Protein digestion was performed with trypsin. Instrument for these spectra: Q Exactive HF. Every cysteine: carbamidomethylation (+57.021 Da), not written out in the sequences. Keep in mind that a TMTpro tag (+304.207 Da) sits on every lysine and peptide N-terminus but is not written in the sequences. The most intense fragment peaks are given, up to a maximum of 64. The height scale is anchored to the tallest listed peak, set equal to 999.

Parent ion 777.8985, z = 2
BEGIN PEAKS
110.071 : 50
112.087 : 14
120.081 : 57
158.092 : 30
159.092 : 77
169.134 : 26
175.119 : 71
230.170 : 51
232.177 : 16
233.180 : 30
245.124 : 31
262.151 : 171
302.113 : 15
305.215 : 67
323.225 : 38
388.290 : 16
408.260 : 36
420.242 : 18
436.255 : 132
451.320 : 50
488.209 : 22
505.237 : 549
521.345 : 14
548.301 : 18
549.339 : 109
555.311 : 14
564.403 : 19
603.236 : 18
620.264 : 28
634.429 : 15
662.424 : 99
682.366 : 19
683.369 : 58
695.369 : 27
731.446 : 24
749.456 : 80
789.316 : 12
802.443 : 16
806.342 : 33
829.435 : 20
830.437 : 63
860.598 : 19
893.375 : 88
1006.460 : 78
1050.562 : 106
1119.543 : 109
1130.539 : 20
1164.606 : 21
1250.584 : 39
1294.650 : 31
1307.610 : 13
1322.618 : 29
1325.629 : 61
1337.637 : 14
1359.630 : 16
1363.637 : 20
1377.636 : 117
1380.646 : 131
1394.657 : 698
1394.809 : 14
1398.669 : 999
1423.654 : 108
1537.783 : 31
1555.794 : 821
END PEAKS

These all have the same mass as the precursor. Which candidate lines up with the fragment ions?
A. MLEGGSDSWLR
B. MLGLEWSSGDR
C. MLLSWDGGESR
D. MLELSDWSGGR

MLLSWDGGESR (C).

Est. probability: 0.99
Explained peaks:
imm. R-NH3: 112.087
y1-NH3: 158.092
imm. W: 159.092
y1: 175.119
y2-NH3: 245.124
y2: 262.151
whole tag: 305.215
a1: 408.260
b1: 436.255
y5-NH3: 488.209
y5: 505.237
a2: 521.345
b2: 549.339
y6-NH3: 603.236
y6: 620.264
a3: 634.429
b3: 662.424
b4-H2O: 731.446
b4: 749.456
y7-NH3: 789.316
y7: 806.342
y8: 893.375
y9: 1006.460
b6: 1050.562
y10: 1119.543
b8: 1164.606